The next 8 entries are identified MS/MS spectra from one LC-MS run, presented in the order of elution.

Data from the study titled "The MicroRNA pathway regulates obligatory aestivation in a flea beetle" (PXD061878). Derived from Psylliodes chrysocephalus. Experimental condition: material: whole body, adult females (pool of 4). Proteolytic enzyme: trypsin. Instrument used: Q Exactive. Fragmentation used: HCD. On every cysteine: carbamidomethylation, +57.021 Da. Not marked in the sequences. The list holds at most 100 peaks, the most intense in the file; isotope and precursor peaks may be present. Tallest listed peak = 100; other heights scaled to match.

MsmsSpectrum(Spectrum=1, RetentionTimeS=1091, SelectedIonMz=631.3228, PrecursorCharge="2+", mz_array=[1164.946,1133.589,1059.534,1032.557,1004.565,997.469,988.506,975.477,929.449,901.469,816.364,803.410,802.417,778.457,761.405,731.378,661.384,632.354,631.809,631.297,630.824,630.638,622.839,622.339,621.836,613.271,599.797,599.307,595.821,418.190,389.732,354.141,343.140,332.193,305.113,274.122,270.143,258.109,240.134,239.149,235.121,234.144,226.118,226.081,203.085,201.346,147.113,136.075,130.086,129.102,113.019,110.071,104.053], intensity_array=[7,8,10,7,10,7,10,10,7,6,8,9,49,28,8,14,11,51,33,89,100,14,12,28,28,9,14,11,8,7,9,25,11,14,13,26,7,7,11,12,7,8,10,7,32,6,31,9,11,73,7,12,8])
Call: MAASVAVTNQNR (90%)
PTMs: none
Formula: C50H88N18O18S
Theoretical neutral mass: 1260.6245 Da
Precursor error: +5.2 ppm
Share of listed intensity explained: 17%
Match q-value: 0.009
From protein: Zinc finger RNA-binding protein (PSYICH_LOCUS7989, A0A9P0CW81)
Fragment ions: 104.05 imm. M; 203.09 b2; 274.12 b3; 343.14 b4-H2O; 731.38 b8; 802.42 y7; 901.47 y8; 988.51 y9; 1059.53 y10

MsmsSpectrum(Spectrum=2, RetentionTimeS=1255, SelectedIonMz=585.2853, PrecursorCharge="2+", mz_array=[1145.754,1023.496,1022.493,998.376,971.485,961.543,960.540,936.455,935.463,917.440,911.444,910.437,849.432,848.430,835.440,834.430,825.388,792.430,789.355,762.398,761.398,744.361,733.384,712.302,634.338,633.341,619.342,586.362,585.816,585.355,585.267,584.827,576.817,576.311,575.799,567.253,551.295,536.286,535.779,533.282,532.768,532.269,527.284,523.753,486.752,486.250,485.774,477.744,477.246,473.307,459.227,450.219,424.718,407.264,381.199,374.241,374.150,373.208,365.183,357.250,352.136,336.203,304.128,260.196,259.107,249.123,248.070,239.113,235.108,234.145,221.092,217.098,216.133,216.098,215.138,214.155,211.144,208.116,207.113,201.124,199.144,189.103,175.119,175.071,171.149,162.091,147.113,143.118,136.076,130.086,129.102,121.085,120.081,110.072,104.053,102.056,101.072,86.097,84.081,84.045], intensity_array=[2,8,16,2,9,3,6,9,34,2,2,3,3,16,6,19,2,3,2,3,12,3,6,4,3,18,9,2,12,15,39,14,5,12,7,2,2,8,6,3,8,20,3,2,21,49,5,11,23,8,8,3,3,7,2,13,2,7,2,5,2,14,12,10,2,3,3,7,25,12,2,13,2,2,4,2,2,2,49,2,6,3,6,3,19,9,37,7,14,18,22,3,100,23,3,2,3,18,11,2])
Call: FSSSQCVNLK (99%)
PTMs: only the fixed ones
Formula: C49H80N14O17S
Theoretical neutral mass: 1168.5547 Da
Precursor error: +1.2 ppm
Share of listed intensity explained: 47%
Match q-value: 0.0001
From protein: EGF-like domain-containing protein (PSYICH_LOCUS4582, A0A9P0GB86)
Fragment ions: 84.05 imm. Q-NH3; 84.08 imm. K-NH3; 86.10 imm. L/I; 101.07 imm. Q; 120.08 imm. F; 121.09 imm. F iso1; 129.10 y1-H2O; 130.09 y1-NH3; 147.11 y1; 175.07 internal-SS; 207.11 a2; 208.12 a2 iso1; 216.10 internal-SQ; 217.10 b2-H2O; 235.11 b2; 260.20 y2; 304.13 b3-H2O; 374.15 internal-CVN; 374.24 y3; 381.20 y6 2+; 424.72 y7 2+; 459.23 y8-H2O 2+; 473.31 y4; 633.34 y5; 761.40 y6; 762.40 y6 iso1; 848.43 y7; 849.43 y7 iso1; 935.46 y8; 1022.49 y9; 1023.50 y9 iso1

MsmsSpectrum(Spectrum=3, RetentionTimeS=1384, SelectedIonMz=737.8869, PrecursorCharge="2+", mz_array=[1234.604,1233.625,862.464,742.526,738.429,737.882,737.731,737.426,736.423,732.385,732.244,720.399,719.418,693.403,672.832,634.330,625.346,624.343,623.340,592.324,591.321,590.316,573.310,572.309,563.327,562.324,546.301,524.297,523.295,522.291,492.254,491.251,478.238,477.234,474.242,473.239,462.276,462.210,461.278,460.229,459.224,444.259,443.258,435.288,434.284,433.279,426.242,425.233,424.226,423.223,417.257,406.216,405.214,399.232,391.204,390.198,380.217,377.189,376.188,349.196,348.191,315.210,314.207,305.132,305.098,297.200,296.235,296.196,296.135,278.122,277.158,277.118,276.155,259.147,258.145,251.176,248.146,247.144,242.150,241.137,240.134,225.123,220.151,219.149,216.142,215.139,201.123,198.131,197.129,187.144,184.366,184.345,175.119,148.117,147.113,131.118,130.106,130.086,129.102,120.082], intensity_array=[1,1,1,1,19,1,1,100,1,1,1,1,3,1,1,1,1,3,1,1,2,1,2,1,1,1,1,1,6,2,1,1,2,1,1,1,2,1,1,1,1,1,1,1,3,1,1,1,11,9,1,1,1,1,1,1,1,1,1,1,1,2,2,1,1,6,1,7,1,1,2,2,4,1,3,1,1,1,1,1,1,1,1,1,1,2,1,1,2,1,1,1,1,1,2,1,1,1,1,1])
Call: LQEELTLEEKDK (90%)
PTMs: none
Formula: C63H107N15O25
Theoretical neutral mass: 1473.7563 Da
Precursor error: +2.0 ppm
Share of listed intensity explained: 7%
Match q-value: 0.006
From protein: Endoplasmic reticulum transmembrane protein (PSYICH_LOCUS13685, A0A9P0D318)
Fragment ions: 129.10 y1-H2O; 130.09 y1-NH3; 130.11 y1-H2O iso1; 147.11 y1; 148.12 y1 iso1; 225.12 b2-NH3; 242.15 b2; 423.22 y7-NH3 2+; 672.83 y11-NH3 2+; 737.88 p 2+; 862.46 y7; 1233.63 y10

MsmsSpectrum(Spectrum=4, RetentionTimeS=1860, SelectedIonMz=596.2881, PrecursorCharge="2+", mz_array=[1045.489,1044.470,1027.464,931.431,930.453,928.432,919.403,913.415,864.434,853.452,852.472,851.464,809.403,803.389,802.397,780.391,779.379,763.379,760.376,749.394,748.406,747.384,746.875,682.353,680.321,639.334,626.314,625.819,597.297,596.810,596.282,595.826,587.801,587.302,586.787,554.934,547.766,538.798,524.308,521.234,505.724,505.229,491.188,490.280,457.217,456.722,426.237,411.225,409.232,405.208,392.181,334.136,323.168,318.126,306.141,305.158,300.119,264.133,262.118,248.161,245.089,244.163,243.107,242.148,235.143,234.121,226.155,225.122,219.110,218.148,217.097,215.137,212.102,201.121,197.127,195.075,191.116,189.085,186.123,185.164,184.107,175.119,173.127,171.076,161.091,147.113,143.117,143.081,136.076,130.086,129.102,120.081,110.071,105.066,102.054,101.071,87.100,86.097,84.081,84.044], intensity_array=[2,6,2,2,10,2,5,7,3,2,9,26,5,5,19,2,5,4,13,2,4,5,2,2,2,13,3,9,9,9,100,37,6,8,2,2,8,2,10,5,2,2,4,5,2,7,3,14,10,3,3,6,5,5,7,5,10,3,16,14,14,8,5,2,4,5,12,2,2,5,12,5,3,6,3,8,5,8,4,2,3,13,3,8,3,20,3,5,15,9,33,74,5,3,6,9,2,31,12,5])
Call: FNQYDLYTK (99%)
PTMs: none
Formula: C56H78N12O17
Theoretical neutral mass: 1190.5608 Da
Precursor error: +0.7 ppm
Share of listed intensity explained: 39%
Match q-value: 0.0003
From protein: Inositol oxygenase (PSYICH_LOCUS14966, A0A9P0D9T4)
Fragment ions: 84.04 imm. Q-NH3; 84.08 imm. K-NH3; 86.10 imm. L/I; 87.10 imm. L/I iso1; 101.07 imm. Q; 120.08 imm. F; 129.10 y1-H2O; 130.09 y1-NH3; 136.08 imm. Y; 147.11 y1; 234.12 a2; 245.09 b2-NH3; 248.16 y2; 262.12 b2; 392.18 internal-YDL; 411.23 y3; 456.72 y7-H2O 2+; 457.22 y7-NH3 2+; 524.31 y4; 639.33 y5; 802.40 y6; 930.45 y7

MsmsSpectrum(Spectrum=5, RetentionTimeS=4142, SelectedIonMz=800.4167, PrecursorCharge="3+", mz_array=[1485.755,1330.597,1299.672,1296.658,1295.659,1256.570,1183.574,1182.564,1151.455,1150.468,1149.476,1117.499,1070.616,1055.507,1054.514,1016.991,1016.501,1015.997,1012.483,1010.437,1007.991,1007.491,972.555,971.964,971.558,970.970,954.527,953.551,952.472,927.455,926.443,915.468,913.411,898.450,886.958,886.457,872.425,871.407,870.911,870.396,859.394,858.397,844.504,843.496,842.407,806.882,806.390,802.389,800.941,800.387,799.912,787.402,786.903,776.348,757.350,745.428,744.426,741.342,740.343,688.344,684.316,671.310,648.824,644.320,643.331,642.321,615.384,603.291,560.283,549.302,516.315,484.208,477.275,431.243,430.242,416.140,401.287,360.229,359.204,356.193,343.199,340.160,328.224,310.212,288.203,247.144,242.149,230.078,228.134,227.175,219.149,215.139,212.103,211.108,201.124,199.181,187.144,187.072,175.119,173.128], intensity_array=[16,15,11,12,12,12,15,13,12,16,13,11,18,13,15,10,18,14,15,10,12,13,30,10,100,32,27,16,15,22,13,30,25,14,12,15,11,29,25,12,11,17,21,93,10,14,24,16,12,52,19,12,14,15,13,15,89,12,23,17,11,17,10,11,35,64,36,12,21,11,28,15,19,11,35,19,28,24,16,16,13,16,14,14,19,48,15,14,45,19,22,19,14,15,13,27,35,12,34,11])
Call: VFLVSIEGLNDSLVHAEDSQAR (90%)
PTMs: none
Formula: C104H167N29O36
Theoretical neutral mass: 2398.2129 Da
Precursor error: +6.4 ppm
Share of listed intensity explained: 15%
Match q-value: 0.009
From protein: Signal recognition particle subunit SRP68 (PSYICH_LOCUS7921, A0A9P0CZQ6)
Fragment ions: 175.12 y1; 219.15 a2; 247.14 b2; 360.23 b3; 776.35 y7; 806.39 y15 2+; 870.91 y16 2+; 871.41 y16 2+ iso1; 913.41 y8; 927.46 y17 2+; 970.97 y18 2+; 1012.48 y9

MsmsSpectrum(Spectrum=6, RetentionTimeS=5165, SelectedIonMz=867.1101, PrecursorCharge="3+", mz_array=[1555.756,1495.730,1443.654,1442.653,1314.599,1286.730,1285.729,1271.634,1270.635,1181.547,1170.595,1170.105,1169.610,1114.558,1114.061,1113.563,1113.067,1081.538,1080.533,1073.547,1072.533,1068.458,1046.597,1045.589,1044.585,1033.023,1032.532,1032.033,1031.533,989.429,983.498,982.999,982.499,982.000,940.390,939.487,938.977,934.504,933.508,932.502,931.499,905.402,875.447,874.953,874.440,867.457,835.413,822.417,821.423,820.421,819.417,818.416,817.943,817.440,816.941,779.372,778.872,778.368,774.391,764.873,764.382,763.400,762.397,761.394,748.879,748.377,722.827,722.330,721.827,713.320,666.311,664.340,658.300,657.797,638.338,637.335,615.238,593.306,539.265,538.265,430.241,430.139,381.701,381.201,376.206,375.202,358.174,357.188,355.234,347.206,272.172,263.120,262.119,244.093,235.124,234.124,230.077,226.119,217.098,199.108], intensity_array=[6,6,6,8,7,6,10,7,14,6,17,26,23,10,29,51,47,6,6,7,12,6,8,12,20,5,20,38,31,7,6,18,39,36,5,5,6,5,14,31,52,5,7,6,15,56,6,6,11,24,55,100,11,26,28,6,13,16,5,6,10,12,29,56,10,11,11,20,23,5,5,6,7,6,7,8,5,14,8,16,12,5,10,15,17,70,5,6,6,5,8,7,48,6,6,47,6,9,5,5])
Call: DNMSIVLIAFPGAPTPTPEAVMAEK (90%)
PTMs: none
Formula: C116H187N27O36S2
Theoretical neutral mass: 2598.3073 Da
Precursor error: +0.4 ppm
Share of listed intensity explained: 6%
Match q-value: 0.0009
From protein: PPM-type phosphatase domain-containing protein (PSYICH_LOCUS10926, A0A9P0GIQ8)
Fragment ions: 230.08 b2; 430.14 b4-H2O; 748.38 y15 2+; 748.88 y15 2+ iso1; 874.44 y8; 875.45 y8 iso1; 1072.53 y10; 1270.64 y12; 1271.63 y12 iso1; 1495.73 y15

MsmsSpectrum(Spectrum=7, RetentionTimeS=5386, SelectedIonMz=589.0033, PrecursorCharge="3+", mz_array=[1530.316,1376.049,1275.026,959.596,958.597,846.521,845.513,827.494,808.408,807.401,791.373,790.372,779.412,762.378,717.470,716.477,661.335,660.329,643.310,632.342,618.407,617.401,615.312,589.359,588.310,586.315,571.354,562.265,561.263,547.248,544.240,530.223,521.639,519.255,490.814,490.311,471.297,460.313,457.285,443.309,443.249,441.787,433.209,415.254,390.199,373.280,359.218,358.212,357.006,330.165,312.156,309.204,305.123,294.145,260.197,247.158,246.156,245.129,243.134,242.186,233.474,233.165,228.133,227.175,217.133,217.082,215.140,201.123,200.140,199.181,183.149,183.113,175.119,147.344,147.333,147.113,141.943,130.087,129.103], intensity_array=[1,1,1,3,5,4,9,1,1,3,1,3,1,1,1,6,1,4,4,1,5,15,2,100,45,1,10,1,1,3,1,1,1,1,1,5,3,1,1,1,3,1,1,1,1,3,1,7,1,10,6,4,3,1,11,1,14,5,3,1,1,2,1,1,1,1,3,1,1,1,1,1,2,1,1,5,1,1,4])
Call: VGFENLFIEVPFLIK (99%)
PTMs: none
Formula: C88H133N17O21
Theoretical neutral mass: 1763.9862 Da
Precursor error: +1.1 ppm
Share of listed intensity explained: 36%
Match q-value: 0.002
From protein: Eukaryotic translation initiation factor 3 subunit H (PSYICH_LOCUS9607, A0A9P0GB65)
Fragment ions: 129.10 a2; 130.09 y1-NH3; 147.11 y1; 199.18 internal-LI-CO; 200.14 internal-NL-CO; 215.14 internal-IE-CO; 217.13 internal-PF-CO; 227.18 internal-LI; 228.13 internal-NL; 242.19 y2-H2O; 243.13 internal-IE; 245.13 internal-PF; 260.20 y2; 309.20 y5 2+; 358.21 internal-PFL; 359.22 internal-PFL iso1; 373.28 y3; 390.20 internal-FIE; 433.21 b4; 471.30 internal-PFLI; 519.26 a5; 530.22 b5-NH3; 547.25 b5; 617.40 y5; 618.41 y5 iso1; 632.34 a6; 643.31 b6-NH3; 660.33 b6; 661.34 b6 iso1; 716.48 y6; 779.41 a7; 790.37 b7-NH3; 791.37 b7-NH3 iso1; 807.40 b7; 808.41 b7 iso1; 827.49 y7-H2O; 845.51 y7; 846.52 y7 iso1; 958.60 y8; 959.60 y8 iso1

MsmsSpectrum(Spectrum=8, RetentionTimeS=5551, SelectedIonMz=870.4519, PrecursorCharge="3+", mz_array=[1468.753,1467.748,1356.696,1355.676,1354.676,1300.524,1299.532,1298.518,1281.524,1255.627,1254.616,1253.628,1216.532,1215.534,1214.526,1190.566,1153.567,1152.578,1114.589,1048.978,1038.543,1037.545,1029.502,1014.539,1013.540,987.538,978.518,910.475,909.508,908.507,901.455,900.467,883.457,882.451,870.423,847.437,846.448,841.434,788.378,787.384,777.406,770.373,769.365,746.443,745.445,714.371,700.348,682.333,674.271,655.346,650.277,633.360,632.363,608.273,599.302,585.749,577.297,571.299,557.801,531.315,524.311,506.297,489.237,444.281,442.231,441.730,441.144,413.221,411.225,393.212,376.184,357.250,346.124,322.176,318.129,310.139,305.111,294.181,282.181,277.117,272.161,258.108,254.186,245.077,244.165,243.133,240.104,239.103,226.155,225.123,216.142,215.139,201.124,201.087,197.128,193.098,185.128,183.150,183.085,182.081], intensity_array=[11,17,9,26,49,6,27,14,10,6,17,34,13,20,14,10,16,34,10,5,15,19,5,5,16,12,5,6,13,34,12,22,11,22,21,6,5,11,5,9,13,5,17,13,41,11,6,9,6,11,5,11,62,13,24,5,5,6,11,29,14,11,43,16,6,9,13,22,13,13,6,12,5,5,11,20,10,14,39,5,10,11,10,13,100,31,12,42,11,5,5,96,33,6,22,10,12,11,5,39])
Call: EIPAIMWTSLLTTDEYLTSSLPK (99%)
PTMs: none
Formula: C119H189N25O38S
Theoretical neutral mass: 2608.3346 Da
Precursor error: -0.3 ppm
Share of listed intensity explained: 56%
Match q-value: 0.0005
From protein: Beta-hexosaminidase (PSYICH_LOCUS8899, A0A9P0GGE2)
Fragment ions: 185.13 internal-AI; 201.12 internal-SL; 215.14 a2; 216.14 a2 iso1; 225.12 b2-H2O; 226.16 y2-H2O; 243.13 b2; 244.17 y2; 245.08 internal-DE; 282.18 internal-IPA; 318.13 internal-MW; 322.18 b3-H2O; 346.12 internal-TDE; 357.25 y3; 393.21 b4-H2O; 411.23 b4; 413.22 internal-PAIM; 444.28 y4; 506.30 b5-H2O; 524.31 b5; 531.32 y5; 599.30 internal-PAIMW; 632.36 y6; 633.36 y6 iso1; 655.35 b6; 700.35 internal-PAIMWT; 745.45 y7; 746.44 y7 iso1; 841.43 b7; 908.51 y8; 909.51 y8 iso1; 1029.50 b9; 1037.55 y9; 1038.54 y9 iso1; 1152.58 y10; 1253.63 y11; 1354.68 y12; 1355.68 y12 iso1; 1467.75 y13; 1468.75 y13 iso1